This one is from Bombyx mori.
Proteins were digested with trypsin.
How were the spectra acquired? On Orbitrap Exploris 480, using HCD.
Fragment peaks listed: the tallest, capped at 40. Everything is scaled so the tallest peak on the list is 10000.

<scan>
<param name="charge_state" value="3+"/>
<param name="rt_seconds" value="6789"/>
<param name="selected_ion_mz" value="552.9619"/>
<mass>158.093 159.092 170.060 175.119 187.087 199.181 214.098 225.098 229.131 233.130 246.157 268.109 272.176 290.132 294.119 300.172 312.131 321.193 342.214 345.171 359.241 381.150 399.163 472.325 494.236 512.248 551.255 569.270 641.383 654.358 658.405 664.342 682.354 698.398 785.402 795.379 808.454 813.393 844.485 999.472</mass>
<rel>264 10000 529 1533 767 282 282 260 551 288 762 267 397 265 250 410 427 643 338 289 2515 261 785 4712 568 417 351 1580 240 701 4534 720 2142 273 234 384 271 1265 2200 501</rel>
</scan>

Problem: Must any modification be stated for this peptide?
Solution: No, there is none to report.

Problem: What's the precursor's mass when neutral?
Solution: Computed: 1655.864 Da. Method: (m/z − 1.00728) × 3.

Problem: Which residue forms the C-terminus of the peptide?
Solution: Arginine, i.e. R.

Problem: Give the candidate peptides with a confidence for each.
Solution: SSHSIGLMWWLLAR
Reliability: firm

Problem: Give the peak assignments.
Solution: 158.093 y1-NH3, 159.092 imm W, 175.119 y1, 225.098 int. SH, 229.131 y2-NH3, 246.157 y2, 272.176 int. WL-CO, 294.119 b3-H2O, 300.172 int. WL, 312.131 b3, 321.193 y5-NH3++, 342.214 y3-NH3, 359.241 y3, 381.150 b4-H2O, 399.163 b4, 472.325 y4, 494.236 b5-H2O, 512.248 b5, 551.255 b6-H2O, 569.270 b6, 641.383 y5-NH3, 654.358 a7, 658.405 y5, 664.342 b7-H2O, 682.354 b7, 785.402 a8, 795.379 b8-H2O, 813.393 b8, 844.485 y6, 999.472 b9

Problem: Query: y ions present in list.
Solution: y1, y2, y3, y4, y5 and y6.

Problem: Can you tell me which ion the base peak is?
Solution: m/z 159.092: imm W, the immonium ion of tryptophan.

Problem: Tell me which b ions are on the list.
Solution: b3, b4, b5, b6, b7, b8 and b9.

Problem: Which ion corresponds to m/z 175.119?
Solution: m/z 175.119 corresponds to y1, i.e. the last residue (R), charge 1+.